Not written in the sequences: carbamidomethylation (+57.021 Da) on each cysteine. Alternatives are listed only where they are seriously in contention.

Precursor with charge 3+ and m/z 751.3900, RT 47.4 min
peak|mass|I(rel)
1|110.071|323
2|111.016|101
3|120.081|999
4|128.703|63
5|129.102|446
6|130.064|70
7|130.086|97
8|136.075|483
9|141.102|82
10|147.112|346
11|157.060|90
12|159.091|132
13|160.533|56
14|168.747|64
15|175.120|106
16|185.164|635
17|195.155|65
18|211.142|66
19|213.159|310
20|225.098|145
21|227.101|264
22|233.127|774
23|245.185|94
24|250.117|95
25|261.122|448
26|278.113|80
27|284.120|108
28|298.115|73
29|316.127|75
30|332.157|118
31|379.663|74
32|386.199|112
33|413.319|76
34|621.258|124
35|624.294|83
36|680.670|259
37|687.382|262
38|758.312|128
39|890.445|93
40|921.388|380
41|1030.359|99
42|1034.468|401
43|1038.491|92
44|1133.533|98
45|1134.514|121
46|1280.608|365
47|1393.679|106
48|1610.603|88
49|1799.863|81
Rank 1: IVPYASNLIFVLYHCENAK at M+1 (65%); alternatively IVPYASN[Deamidated]LIFVLYHCENAK (25%)
A deamidated peptide is hard to tell from a heavier isotope of the unmodified one.
Protein's organism: Homo sapiens
Peaks accounted for, taking the likeliest candidate:
| m/z | ion |
|---|---|
| 110.07 | imm. H |
| 120.08 | imm. F |
| 129.10 | y1-18 |
| 130.09 | y1-17 |
| 136.08 | imm. Y |
| 147.11 | y1 |
| 185.16 | a2 |
| 213.16 | b2 |
| 233.13 | internal PY-28 |
| 261.12 | internal PY |
| 332.16 | internal PYA |
| 379.66 | y6^2 |
| 386.20 | internal ASNL |
| 621.26 | y5 |
| 758.31 | y6 |
| 921.39 | y7 |
| 1034.47 | y8 |
| 1133.53 | y9 |
| 1280.61 | y10 |
| 1393.68 | y11 |

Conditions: The biological material was derived from Homo sapiens. Recorded for this sample: material: urine; clinical group: healthy; extract: protein fraction (ultrafiltration retentate, digested); fraction: fraction 6; method: LC-MS/MS, Q Exactive. Method used for fragmentation: HCD.